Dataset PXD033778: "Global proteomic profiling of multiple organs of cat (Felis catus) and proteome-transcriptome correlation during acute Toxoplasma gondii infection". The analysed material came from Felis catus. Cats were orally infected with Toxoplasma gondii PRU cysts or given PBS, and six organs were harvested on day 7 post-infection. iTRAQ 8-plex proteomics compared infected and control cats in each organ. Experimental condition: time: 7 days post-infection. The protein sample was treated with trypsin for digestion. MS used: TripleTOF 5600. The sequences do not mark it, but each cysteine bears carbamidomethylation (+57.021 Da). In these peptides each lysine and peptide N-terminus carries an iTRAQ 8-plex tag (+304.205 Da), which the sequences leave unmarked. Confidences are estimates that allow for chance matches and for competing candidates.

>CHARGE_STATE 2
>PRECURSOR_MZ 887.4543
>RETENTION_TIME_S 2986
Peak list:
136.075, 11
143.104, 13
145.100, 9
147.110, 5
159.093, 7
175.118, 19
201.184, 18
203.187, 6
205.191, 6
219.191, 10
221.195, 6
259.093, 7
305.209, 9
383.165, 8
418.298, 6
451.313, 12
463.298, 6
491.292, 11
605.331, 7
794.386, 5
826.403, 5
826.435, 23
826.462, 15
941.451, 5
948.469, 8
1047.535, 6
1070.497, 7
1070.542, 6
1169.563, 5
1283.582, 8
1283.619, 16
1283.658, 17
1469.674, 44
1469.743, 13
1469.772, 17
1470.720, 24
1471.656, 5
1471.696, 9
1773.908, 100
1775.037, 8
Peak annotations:
175.118 → y1
826.435 → y6
1070.497 → y8
1169.563 → y9
1283.619 → y10
491.292 → b1
605.331 → b2
948.469 → b5
1047.535 → b6
1469.674 → b9-NH3
463.298 → a1
1773.908 → parent
136.075 → imm. Y
159.093 → imm. W
305.209 → tag ion
Sequence: WNVEDVYEFIR
Confidence: 99%
Lower-ranked matches: nothing close
Theoretical neutral mass: 1772.9040 Da | Mass error: -5.6 ppm | Intensity explained: 53% | Bond coverage: 6 of 10 | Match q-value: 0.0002 | Protein: Polyhomeotic homolog 2 (PHC2, A0ABI7Z093) | Residues: 785-795 | Organism: Felis catus | Precursor neutral mass: 1772.894 Da | Order taken from the database: E4-D5, Y7-I10